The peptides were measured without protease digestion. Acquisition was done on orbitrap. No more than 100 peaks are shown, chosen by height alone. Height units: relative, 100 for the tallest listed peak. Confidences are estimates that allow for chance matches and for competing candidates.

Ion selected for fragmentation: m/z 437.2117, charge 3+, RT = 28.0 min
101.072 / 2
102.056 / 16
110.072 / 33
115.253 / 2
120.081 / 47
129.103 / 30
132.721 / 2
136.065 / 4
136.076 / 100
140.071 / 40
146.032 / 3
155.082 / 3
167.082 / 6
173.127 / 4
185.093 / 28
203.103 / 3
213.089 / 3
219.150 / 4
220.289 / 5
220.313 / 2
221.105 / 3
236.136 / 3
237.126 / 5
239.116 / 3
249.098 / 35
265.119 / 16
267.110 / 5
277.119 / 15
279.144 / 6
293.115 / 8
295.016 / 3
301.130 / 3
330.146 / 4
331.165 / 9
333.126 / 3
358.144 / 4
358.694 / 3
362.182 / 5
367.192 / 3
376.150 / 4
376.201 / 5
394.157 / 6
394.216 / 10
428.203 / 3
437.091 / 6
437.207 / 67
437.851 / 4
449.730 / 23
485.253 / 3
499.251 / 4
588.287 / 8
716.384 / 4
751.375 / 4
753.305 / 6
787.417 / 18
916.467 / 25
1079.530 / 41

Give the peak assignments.
102.06  a1
110.07  imm. H
120.08  imm. F
136.08  imm. Y
203.10  a2
213.09  b2-18
249.10  int HE-18
265.12  int TY
267.11  int HE
277.12  y2-18
293.12  int YE
358.69  y5(2+)
376.15  b3-18
394.16  b3
394.22  y6(2+)
437.21  parent(3+)
449.73  y7-18(2+)
499.25  b8-18(2+)
588.29  y4
716.38  y5
787.42  y6
916.47  y7
1079.53  y8

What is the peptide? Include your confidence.
ETYEAKRHEF
Probability: 0.99

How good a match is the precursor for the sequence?
The calculated m/z equals 437.2106; accordingly, the error equals +2.6 ppm.

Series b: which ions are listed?
b3.

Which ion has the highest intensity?
Identity of m/z 136.076: imm. Y - the immonium ion of tyrosine.

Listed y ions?
y4, y5, y6, y7 and y8.